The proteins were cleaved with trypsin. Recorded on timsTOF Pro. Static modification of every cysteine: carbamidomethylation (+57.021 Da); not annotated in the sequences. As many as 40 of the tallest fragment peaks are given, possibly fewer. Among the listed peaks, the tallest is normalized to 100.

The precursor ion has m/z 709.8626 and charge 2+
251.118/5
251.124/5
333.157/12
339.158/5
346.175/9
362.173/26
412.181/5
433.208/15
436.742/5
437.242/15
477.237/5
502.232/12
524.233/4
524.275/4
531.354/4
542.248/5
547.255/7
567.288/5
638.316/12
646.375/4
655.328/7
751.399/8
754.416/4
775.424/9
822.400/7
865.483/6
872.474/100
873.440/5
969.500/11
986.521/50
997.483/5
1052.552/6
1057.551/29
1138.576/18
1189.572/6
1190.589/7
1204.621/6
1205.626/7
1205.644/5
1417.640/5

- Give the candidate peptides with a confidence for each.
  DVFANPEDLSLAK (very high, 99%)

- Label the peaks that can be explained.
  531.354 y(5) | 646.375 y(6) | 775.424 y(7) | 872.474 y(8) | 436.742 y(8)^2 | 986.521 y(9) | 1057.551 y(10) | 1204.621 y(11) | 362.173 b(3) | 433.208 b(4) | 547.255 b(5) | 969.500 y(9)-17 | 333.157 internal FAN | 542.248 internal PEDLS | 1205.626 y(11) iso1

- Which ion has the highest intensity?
  m/z 872.474: y(8), the last 8 residues (PEDLSLAK), charge 1+.

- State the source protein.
  Microsomal glutathione S-transferase 1 (EDS130_LOCUS16907, A0A813PU18, Adineta ricciae), residues 42 to 54; the same sequence is also encoded elsewhere (other genes: 1).

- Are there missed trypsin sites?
  Count: 0.